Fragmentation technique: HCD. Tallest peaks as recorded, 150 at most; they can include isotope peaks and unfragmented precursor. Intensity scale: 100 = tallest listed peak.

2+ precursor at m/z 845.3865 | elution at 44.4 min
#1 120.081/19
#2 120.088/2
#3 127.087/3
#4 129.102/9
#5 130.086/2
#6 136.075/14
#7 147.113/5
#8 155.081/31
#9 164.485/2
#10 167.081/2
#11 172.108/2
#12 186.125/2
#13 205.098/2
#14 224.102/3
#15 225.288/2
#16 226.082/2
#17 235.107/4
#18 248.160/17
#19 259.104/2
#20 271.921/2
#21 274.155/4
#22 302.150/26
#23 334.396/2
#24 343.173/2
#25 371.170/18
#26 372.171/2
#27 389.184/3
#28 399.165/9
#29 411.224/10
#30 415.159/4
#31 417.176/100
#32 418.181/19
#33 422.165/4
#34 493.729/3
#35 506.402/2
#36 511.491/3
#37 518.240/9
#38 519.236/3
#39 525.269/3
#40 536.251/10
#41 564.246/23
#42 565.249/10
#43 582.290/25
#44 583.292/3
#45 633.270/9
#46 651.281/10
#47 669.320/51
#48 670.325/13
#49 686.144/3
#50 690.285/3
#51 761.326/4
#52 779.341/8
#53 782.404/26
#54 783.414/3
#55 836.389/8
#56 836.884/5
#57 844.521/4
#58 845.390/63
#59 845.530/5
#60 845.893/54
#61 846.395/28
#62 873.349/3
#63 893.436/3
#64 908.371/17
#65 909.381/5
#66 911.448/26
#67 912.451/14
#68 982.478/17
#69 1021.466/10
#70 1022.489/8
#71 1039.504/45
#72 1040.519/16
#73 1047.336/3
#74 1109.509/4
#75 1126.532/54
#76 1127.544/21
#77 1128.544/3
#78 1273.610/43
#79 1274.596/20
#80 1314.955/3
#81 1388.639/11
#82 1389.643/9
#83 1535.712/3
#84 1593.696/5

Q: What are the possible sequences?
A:
1. PGFDFSGAEISGNYTK, probability 90%

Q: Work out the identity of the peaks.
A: 417.18 is b_4, 845.39 is precursor++, 845.89 is precursor++ isotope, 1126.53 is y_11, 669.32 is y_6, 1039.50 is y_10, 1273.61 is y_12, 155.08 is b_2, 846.40 is precursor++ 2nd isotope, 302.15 is b_3, 911.45 is y_8, 782.40 is y_7, 582.29 is y_5, 564.25 is b_5, 1127.54 is y_11 isotope, 120.08 is imm F, 418.18 is b_4 isotope, 248.16 is y_2, 908.37 is b_9, 982.48 is y_9, 136.08 is imm Y, 912.45 is y_8 isotope, 670.33 is y_6 isotope, 1388.64 is y_13, 411.22 is y_3, 536.25 is a_5, 565.25 is b_5 isotope, 1021.47 is b_10, 651.28 is b_6, 129.10 is y_1-H2O, 1389.64 is y_13 isotope, 633.27 is b_6-H2O, 399.17 is b_4-H2O, 836.39 is precursor-H2O++, 1022.49 is y_10-NH3, 779.34 is b_8, 909.38 is b_9 isotope, 836.88 is precursor-H2O++ isotope, 147.11 is y_1, 422.17 is int. SGNY, 235.11 is int. FS, 761.33 is b_8-H2O, 274.16 is a_3, 1109.51 is y_11-NH3, 783.41 is y_7 isotope, 1128.54 is y_11 2nd isotope, 893.44 is y_8-H2O, 1535.71 is y_14, 583.29 is y_5 isotope, 389.18 is a_4, 127.09 is a_2, 690.29 is b_7-H2O, 525.27 is y_4, 259.10 is int. SGN, 130.09 is y_1-NH3, 205.10 is int. GF

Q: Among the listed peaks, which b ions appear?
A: b2, b3, b4, b5, b6, b8, b9 and b10.

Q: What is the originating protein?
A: NudC domain-containing protein 2 (NUDCD2, Q8WVJ2), residues 132 to 147.

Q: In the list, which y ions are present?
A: y1, y2, y3, y4, y5, y6, y7, y8, y9, y10, y11, y12, y13 and y14.

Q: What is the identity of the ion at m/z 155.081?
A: The peak at m/z 155.081 is assigned to b_2, which represents the first 2 residues (PG), charge 1+.